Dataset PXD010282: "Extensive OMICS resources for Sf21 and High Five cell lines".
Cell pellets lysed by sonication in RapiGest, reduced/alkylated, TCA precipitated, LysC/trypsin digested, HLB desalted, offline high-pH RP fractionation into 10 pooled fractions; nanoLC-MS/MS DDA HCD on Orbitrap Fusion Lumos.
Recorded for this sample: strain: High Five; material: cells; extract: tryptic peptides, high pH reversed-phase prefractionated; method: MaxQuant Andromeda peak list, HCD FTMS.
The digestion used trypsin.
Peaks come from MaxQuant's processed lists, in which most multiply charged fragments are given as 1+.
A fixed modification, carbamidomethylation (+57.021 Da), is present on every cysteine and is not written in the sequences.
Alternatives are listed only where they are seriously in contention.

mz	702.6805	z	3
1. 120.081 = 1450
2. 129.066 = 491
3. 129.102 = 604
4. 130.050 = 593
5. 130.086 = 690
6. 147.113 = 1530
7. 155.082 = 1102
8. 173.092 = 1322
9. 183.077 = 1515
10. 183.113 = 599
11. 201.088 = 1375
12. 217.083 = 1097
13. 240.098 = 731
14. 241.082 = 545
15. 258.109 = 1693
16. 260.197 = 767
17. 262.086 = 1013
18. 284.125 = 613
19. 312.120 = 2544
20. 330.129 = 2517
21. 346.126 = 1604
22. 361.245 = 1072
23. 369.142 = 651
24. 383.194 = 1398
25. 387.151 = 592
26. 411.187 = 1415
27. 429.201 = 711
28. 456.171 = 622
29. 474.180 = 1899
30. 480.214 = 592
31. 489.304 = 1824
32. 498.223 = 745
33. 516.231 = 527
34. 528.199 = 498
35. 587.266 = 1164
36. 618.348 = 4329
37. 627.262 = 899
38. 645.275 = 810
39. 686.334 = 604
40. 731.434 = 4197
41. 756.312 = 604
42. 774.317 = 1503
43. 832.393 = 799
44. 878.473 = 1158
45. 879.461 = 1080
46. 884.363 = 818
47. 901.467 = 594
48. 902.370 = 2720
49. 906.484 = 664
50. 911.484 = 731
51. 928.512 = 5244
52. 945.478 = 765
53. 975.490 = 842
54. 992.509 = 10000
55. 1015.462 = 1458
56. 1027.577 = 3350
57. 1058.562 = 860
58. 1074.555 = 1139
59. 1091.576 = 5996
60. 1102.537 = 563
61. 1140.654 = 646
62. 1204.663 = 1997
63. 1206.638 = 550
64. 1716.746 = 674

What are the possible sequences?
#1 EAEVSEEQIVNM[+15.9949]IEQTIK	confident

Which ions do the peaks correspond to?
129.102 = y1-H2O, 130.086 = y1-NH3, 147.113 = y1, 173.092 = a2, 183.077 = b2-H2O, 201.088 = b2, 217.083 = int. SE, 240.098 = int. EQ-H2O, 258.109 = int. EQ, 260.197 = y2, 262.086 = int. NM[+15.9949], 312.120 = b3-H2O, 330.129 = b3, 346.126 = int. SEE, 361.245 = y3, 369.142 = int. EEQ-H2O, 387.151 = int. EEQ, 411.187 = b4-H2O, 429.201 = b4, 489.304 = y4, 498.223 = b5-H2O, 516.231 = b5, 618.348 = y5, 627.262 = b6-H2O, 645.275 = b6, 731.434 = y6, 756.312 = b7-H2O, 774.317 = b7, 878.473 = y7, 884.363 = b8-H2O, 902.370 = b8, 928.512 = y8-CH4SO, 975.490 = y8-NH3, 992.509 = y8, 1015.462 = b9, 1027.577 = y9-CH4SO, 1074.555 = y9-NH3, 1091.576 = y9, 1204.663 = y10

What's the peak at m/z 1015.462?
Identity of m/z 1015.462: b9 - the first 9 residues (EAEVSEEQI), charge 1+.

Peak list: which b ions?
b2, b3, b4, b5, b6, b7, b8 and b9.